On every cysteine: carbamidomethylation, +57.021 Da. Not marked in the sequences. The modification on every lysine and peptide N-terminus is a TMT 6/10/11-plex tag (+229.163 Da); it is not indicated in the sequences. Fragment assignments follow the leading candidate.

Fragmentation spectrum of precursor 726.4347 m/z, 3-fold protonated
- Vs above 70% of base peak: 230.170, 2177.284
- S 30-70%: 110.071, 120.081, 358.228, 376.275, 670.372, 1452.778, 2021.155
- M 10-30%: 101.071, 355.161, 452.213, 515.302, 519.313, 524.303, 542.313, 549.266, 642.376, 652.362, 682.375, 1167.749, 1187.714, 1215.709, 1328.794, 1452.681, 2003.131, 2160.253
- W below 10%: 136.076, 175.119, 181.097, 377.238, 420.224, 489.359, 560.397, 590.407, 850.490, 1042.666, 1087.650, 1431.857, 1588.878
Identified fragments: immonium Q (101.071), immonium F (120.081), cleaved tag (230.170), y1 (376.275), b5 (1042.666), b8 (1431.857), parent (2177.284)
Interpretation: IDKVQFLEQQNK
Match confidence: low, 55%
Competing matches: QPVYDTTIRTGRALK, very low, 20%
The fragments do not clearly separate these candidates.
Neutral mass: 2176.282 Da

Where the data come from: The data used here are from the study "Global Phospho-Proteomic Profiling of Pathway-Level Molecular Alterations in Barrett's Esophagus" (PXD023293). Sample species: Homo sapiens. The sample: material: esophageal biopsy; multiplexed: Barrett's esophagus, paired adjacent normal and non-Barrett's control biopsies. The proteins were cleaved with trypsin. Tandem mass spectra were obtained on Q Exactive HF-X. Peaks come from MaxQuant's processed lists, in which most multiply charged fragments are given as 1+.